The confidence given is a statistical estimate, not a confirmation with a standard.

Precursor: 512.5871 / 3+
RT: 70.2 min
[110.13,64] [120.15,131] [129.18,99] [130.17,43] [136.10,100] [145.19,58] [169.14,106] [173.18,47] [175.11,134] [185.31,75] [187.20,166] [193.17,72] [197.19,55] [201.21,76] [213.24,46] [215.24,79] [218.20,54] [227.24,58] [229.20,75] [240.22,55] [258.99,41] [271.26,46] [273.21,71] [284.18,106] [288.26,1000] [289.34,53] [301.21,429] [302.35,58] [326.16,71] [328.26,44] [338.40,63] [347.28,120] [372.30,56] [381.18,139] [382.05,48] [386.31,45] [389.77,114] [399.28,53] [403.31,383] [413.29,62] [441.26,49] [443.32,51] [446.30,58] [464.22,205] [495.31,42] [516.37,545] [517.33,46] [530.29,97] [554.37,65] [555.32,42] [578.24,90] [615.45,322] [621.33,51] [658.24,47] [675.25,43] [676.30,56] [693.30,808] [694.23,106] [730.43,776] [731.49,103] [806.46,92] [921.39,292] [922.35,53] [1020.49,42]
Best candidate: YHYNDIDVLDLR
Chance of being right: 99%
Elemental formula: C69H102N18O22
Calculated monoisotopic mass: 1534.7416 Da
Precursor mass error: -1.4 ppm
Cleavages seen: 10 of 11
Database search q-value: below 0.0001
Measured neutral mass: 1534.739 Da
Residues the ladder does not order: Y1-H2
Matched peaks:
[110.13,64] [imm H] [120.15,131] [n/a] [129.18,99] [n/a] [130.17,43] [n/a] [136.10,100] [imm Y] [145.19,58] [n/a] [169.14,106] [n/a] [173.18,47] [n/a] [175.11,134] [y1] [185.31,75] [n/a] [187.20,166] [n/a] [193.17,72] [n/a] [197.19,55] [n/a] [201.21,76] [n/a] [213.24,46] [n/a] [215.24,79] [n/a] [218.20,54] [n/a] [227.24,58] [n/a] [229.20,75] [n/a] [240.22,55] [n/a] [258.99,41] [n/a] [271.26,46] [y2-NH3] [273.21,71] [a2] [284.18,106] [b2-NH3] [288.26,1000] [y2] [289.34,53] [n/a] [301.21,429] [b2] [302.35,58] [n/a] [326.16,71] [n/a] [328.26,44] [n/a] [338.40,63] [n/a] [347.28,120] [b5++] [372.30,56] [n/a] [381.18,139] [n/a] [382.05,48] [n/a] [386.31,45] [y3-NH3] [389.77,114] [n/a] [399.28,53] [n/a] [403.31,383] [y3] [413.29,62] [n/a] [441.26,49] [n/a] [443.32,51] [n/a] [446.30,58] [b3-H2O] [464.22,205] [b3] [495.31,42] [n/a] [516.37,545] [y4] [517.33,46] [y4 iso1] [530.29,97] [n/a] [554.37,65] [n/a] [555.32,42] [n/a] [578.24,90] [b4] [615.45,322] [y5] [621.33,51] [n/a] [658.24,47] [n/a] [675.25,43] [b5-H2O] [676.30,56] [b5-NH3] [693.30,808] [b5] [694.23,106] [b5 iso1] [730.43,776] [y6] [731.49,103] [y6 iso1] [806.46,92] [b6] [921.39,292] [b7] [922.35,53] [b7 iso1] [1020.49,42] [b8]

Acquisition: The specimen is from Salmonella phage SPN3US. Sample details: material: cells; medium: M9CA medium with glucose. The protease used was trypsin. The measurements were made on Orbitrap Fusion Lumos. Fragments were measured at unit resolution, so match them within 0.5 m/z.